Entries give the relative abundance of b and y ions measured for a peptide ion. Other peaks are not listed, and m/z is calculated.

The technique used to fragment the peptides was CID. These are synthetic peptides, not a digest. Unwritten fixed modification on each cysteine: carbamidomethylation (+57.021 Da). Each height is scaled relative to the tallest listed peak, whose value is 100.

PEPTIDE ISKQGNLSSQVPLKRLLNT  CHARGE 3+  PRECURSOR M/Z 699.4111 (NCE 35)
(201.123 1) b2
(229.142 1) b4^2
(234.108 1) y2
(329.218 4) b3
(347.193 1) y3
(371.216 3) b7^2
(414.732 1) b8^2
(429.282 1) y7^2
(457.277 14) b4
(458.248 5) b9^2
(460.277 1) y4
(477.808 27) y8^2
(514.298 2) b5
(522.278 3) b10^2
(527.343 5) y9^2
(571.812 5) b11^2
(591.372 3) y10^2
(616.378 7) y5
(620.338 2) b12^2
(628.341 7) b6
(634.888 6) y11^2
(678.404 31) y12^2
(734.946 11) y13^2
(741.425 4) b7
(744.473 5) y6
(791.967 12) y14^2
(818.978 2) b15^2
(820.478 100) y15^2
(828.457 2) b8
(857.557 5) y7
(875.520 48) b16^2
(884.507 83) y16^2
(915.489 2) b9
(932.062 16) b17^2
(948.555 23) y17^2
(954.609 56) y8
(989.084 3) b18^2
(992.071 10) y18^2
(1043.548 4) b10
(1053.678 3) y9
(1142.616 7) b11
(1181.736 1) y10
(1268.769 1) y11
(1352.753 1) b13
(1355.801 1) y12

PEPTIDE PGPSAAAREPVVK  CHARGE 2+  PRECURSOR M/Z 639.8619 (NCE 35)
(246.181 16) y2
(252.134 1) b3
(339.166 4) b4
(345.250 2) y3
(364.227 2) y6^2
(410.203 7) b5
(419.214 7) b9^2
(435.264 2) y8^2
(442.302 47) y4
(467.741 18) b10^2
(481.241 8) b6
(514.298 2) y10^2
(517.275 67) b11^2
(552.278 4) b7
(562.825 100) y11^2
(566.809 84) b12^2
(571.345 6) y5
(591.336 59) y12^2
(708.379 12) b8
(727.446 13) y6
(798.483 17) y7
(837.421 70) b9
(869.520 27) y8
(934.474 2) b10
(940.557 12) y9
(1027.589 5) y10
(1033.542 56) b11
(1124.642 5) y11
(1132.611 50) b12
(1181.664 4) y12

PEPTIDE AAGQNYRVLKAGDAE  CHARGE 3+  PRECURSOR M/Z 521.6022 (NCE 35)
(148.060 1) y1
(200.103 1) b3
(219.098 1) y2
(328.162 1) b4
(334.124 1) y3
(352.185 1) y7^2
(381.188 1) b7^2
(391.146 1) y4
(401.719 1) y8^2
(430.722 2) b8^2
(442.204 1) b5
(462.183 1) y5
(479.769 2) y9^2
(487.264 2) b9^2
(551.312 1) b10^2
(561.301 4) y10^2
(586.830 1) b11^2
(590.278 3) y6
(605.268 1) b6
(615.341 1) b12^2
(618.323 8) y11^2
(672.855 4) b13^2
(682.352 8) y12^2
(703.362 6) y7
(708.373 13) b14^2
(710.863 100) y13^2
(746.381 19) y14^2
(761.369 1) b7
(802.430 2) y8
(860.437 1) b8
(958.532 1) y9
(973.521 2) b9
(1101.616 1) b10
(1235.638 1) y11

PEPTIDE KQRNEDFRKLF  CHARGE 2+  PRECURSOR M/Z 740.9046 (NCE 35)
(257.161 1) b2
(279.170 1) y2
(386.191 1) b6^2
(407.265 2) y3
(413.235 2) y6^2
(413.262 2) b3
(459.725 1) b7^2
(527.305 4) b4
(537.776 6) b8^2
(563.366 6) y4
(601.823 6) b9^2
(612.828 3) y9^2
(656.347 8) b5
(658.365 5) b10^2
(676.857 3) y10^2
(710.435 100) y5
(771.374 91) b6
(825.462 6) y6
(918.443 2) b7
(954.504 2) y7
(1068.547 5) y8
(1074.544 2) b8
(1202.639 1) b9
(1224.648 1) y9
(1315.723 1) b10
(1352.707 1) y10

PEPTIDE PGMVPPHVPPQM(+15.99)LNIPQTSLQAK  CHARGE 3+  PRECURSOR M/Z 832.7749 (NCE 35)
(286.122 5) b3
(324.190 1) y6^2
(346.208 1) y3
(385.190 11) b4
(388.219 1) y7^2
(408.215 1) b8^2
(436.745 7) y8^2
(459.293 2) y4
(482.243 2) b5
(493.287 1) y9^2
(505.268 1) b10^2
(546.325 2) y5
(550.309 1) y10^2
(569.297 1) b11^2
(579.296 1) b6
(606.851 2) y11^2
(642.815 6) b12^2
(647.372 6) y6
(680.369 2) y12^2
(699.357 10) b13^2
(716.355 6) b7
(744.398 4) y13^2
(756.379 20) b14^2
(775.431 3) y7
(792.924 3) y14^2
(812.921 83) b15^2
(815.423 47) b8
(841.451 28) y15^2
(861.447 2) b16^2
(872.484 92) y8
(890.985 8) y16^2
(912.476 2) b9
(925.476 3) b17^2
(976.000 4) b18^2
(985.568 9) y9
(1008.041 4) y18^2
(1009.529 1) b10
(1019.516 2) b19^2
(1056.567 100) y19^2
(1076.058 2) b20^2
(1099.611 10) y10
(1137.587 2) b11
(1140.087 4) b21^2
(1171.622 3) y21^2
(1175.606 2) b22^2
(1212.695 4) y11
(1284.623 1) b12
(1359.730 1) y12
(1397.707 1) b13
(1487.789 1) y13
(1511.750 1) b14
(1584.841 1) y14
(1624.834 4) b15
(1681.894 2) y15
(1721.887 1) b16
(1780.963 1) y16

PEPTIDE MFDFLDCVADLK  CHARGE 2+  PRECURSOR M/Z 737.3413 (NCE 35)
(260.197 11) y2
(279.116 11) b2
(353.184 1) y6^2
(375.224 21) y3
(394.143 30) b3
(446.261 21) y4
(467.239 1) y8^2
(541.212 13) b4
(545.329 7) y5
(598.287 2) y10^2
(654.296 33) b5
(671.821 11) y11^2
(705.360 28) y6
(769.323 14) b6
(820.387 100) y7
(929.353 5) b7
(933.471 60) y8
(1028.422 15) b8
(1080.539 34) y9
(1099.459 24) b9
(1195.566 68) y10
(1214.486 19) b10
(1327.570 14) b11
(1342.635 6) y11

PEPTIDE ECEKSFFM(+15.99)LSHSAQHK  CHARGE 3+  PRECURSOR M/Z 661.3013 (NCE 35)
(242.137 1) y4^2
(274.113 1) b4^2
(284.172 2) y2
(290.081 1) b2
(354.183 2) y6^2
(391.163 1) b6^2
(397.699 2) y7^2
(412.230 2) y3
(419.123 2) b3
(454.241 4) y8^2
(483.267 5) y4
(538.215 3) b8^2
(547.218 4) b4
(570.299 9) y5
(601.293 4) y10^2
(634.250 100) b5
(706.802 4) b11^2
(707.358 9) y6
(718.343 9) y12^2
(781.319 1) b6
(782.390 9) y13^2
(794.390 8) y7
(846.912 5) y14^2
(849.866 7) b14^2
(907.474 3) y8
(918.396 28) b15^2
(928.387 9) b7
(1054.510 1) y9
(1075.422 1) b8
(1188.506 1) b9
(1201.578 1) y10
(1275.538 1) b10
(1570.667 1) b13

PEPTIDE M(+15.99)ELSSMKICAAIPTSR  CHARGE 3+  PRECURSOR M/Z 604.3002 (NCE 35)
(175.119 1) y1
(230.629 4) y4^2
(262.151 1) y2
(277.085 12) b2
(287.171 1) y5^2
(358.208 1) y7^2
(363.199 2) y3
(390.169 25) b3
(412.188 2) b7^2
(438.224 5) y8^2
(460.251 100) y4
(477.201 8) b4
(494.766 5) y9^2
(548.745 3) b9^2
(558.813 8) y10^2
(564.233 6) b5
(573.336 23) y5
(584.264 12) b10^2
(619.783 32) b11^2
(624.334 7) y11^2
(644.373 17) y6
(667.850 31) y12^2
(676.325 43) b12^2
(695.274 9) b6
(711.366 95) y13^2
(715.410 13) y7
(767.908 79) y14^2
(818.891 3) b15^2
(823.369 7) b7
(832.429 7) y15^2
(875.440 9) y8
(936.453 5) b8
(988.524 2) y9
(1096.484 1) b9
(1167.521 1) b10
(1238.558 4) b11
(1351.642 1) b12

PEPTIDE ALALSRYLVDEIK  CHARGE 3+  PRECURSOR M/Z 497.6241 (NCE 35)
(147.113 1) y1
(185.128 7) b2
(195.123 1) y3^2
(256.166 3) b3
(260.197 6) y2
(302.171 1) y5^2
(306.695 1) b6^2
(358.713 1) y6^2
(369.250 2) b4
(388.227 2) b7^2
(389.239 1) y3
(440.245 1) y7^2
(444.769 7) b8^2
(456.282 1) b5
(494.303 1) b9^2
(504.266 2) y4
(518.295 1) y8^2
(551.816 1) b10^2
(561.811 12) y9^2
(603.335 6) y5
(612.383 1) b6
(618.353 16) y10^2
(653.872 100) y11^2
(672.880 1) b12^2
(710.414 1) y12^2
(716.419 2) y6
(775.446 2) b7
(879.482 1) y7
(888.530 1) b8
(987.599 1) b9
(1035.583 1) y8

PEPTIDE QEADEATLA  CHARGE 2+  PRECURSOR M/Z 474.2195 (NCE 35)
(203.139 32) y2
(258.108 2) b2
(304.187 13) y3
(329.146 3) b3
(375.224 8) y4
(444.173 9) b4
(504.266 7) y5
(573.215 7) b5
(619.293 9) y6
(644.252 27) b6
(690.330 2) y7
(745.300 100) b7
(819.373 1) y8
(858.384 9) b8

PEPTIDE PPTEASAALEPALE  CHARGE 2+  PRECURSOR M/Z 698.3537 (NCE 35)
(195.113 1) b2
(261.145 5) y2
(296.160 1) b3
(332.182 1) y3
(425.203 1) b4
(429.234 64) y4
(496.240 1) b5
(558.277 23) y5
(583.272 1) b6
(654.309 8) b7
(671.361 5) y6
(725.346 5) b8
(742.398 3) y7
(813.435 1) y8
(838.430 35) b9
(900.467 1) y9
(967.473 100) b10
(971.504 1) y10
(1064.526 1) b11
(1100.547 1) y11
(1135.563 16) b12
(1248.647 2) b13
(1298.647 1) y13

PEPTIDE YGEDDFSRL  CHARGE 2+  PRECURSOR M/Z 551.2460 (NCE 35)
(221.092 37) b2
(288.203 12) y2
(319.169 1) y5^2
(350.135 23) b3
(375.235 46) y3
(441.204 5) y7^2
(465.162 33) b4
(469.714 1) y8^2
(485.699 100) b8^2
(522.303 63) y4
(580.189 25) b5
(637.330 57) y5
(727.257 7) b6
(752.357 82) y6
(814.289 3) b7
(881.400 44) y7
(938.421 42) y8
(970.390 15) b8